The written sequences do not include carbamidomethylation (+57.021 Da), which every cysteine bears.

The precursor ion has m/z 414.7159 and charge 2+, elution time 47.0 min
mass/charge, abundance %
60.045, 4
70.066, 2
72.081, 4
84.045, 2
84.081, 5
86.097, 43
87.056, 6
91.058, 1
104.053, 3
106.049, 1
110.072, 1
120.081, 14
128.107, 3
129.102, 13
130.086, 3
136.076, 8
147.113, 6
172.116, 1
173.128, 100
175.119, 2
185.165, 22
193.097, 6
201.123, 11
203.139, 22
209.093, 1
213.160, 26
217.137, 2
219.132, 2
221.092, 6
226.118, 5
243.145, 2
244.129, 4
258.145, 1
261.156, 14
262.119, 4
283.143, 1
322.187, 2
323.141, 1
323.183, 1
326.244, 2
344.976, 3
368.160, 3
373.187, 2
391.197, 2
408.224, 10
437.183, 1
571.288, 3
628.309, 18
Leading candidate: SLGYFNK
ID confidence: firm, 98%
Other candidates: -
Calculated monoisotopic mass: 827.4178 Da; Protein match: Putative RagA protein (PBR_0001, D8DXH1); Location: 732-738; Measured neutral mass: 827.417 Da; Termini: one end was not made by the enzyme; Order taken from the database: S1-L2
Assignments:
60.045: a1
84.081: Imm-K-NH3
86.097: Imm-L/I
87.056: Imm-N
120.081: Imm-F
129.102: y1-H2O
130.086: y1-NH3
136.076: Imm-Y
147.113: y1
173.128: a2
193.097: internal-GY-CO
201.123: b2
221.092: internal-GY
243.145: y2-H2O
244.129: y2-NH3
258.145: b3
261.156: y2
262.119: internal-FN
368.160: internal-GYF
391.197: y3-NH3
408.224: y3
571.288: y4
628.309: y5

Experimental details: Organism(s): Segatella baroniae B14. The enzyme used for digestion was trypsin. Run on Q Exactive HF, fragmented with HCD.